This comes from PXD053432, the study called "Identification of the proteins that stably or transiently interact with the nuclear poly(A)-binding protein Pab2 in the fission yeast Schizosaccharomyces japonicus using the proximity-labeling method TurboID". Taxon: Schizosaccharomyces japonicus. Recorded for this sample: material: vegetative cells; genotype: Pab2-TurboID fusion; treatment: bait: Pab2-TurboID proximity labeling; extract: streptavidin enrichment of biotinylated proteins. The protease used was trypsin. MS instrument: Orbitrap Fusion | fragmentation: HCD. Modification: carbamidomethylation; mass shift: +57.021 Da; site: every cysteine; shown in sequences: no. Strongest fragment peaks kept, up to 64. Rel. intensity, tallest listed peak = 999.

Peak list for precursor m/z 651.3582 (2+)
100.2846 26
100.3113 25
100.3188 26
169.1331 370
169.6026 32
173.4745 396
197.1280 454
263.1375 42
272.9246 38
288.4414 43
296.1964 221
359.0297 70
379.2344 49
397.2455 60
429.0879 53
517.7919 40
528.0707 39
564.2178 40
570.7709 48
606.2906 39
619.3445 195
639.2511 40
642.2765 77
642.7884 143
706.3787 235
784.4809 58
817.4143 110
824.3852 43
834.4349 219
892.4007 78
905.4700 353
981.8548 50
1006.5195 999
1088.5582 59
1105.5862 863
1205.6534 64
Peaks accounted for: y5 at 619.3445 | y6 +S at 706.3787 | y7 +Q at 834.4349 | y8 +A at 905.4700 | y9 +T at 1006.5195 | y10 +V at 1105.5862 | b2 +PV at 197.1280 | b3 +V at 296.1964 | b4 +T at 397.2455 | y7-NH3 at 817.4143 | y10-NH3 at 1088.5582 | b4-H2O at 379.2344 | a2 at 169.1331
Likeliest peptide: PVVTAQSPDFLK
Confidence: 99%
Molecular formula: C60H96N14O18
Theoretical neutral mass: 1300.7027 Da
Error: -0.7 ppm
Share of listed intensity explained: 73%
Cleavages seen: 6 of 11
Source protein: RNA-binding protein (rmn1, B6K5G4)
Precursor neutral mass: 1300.702 Da
Specificity: one end was not made by the enzyme
Residues whose order the peaks leave open: P1-V2, P8-K12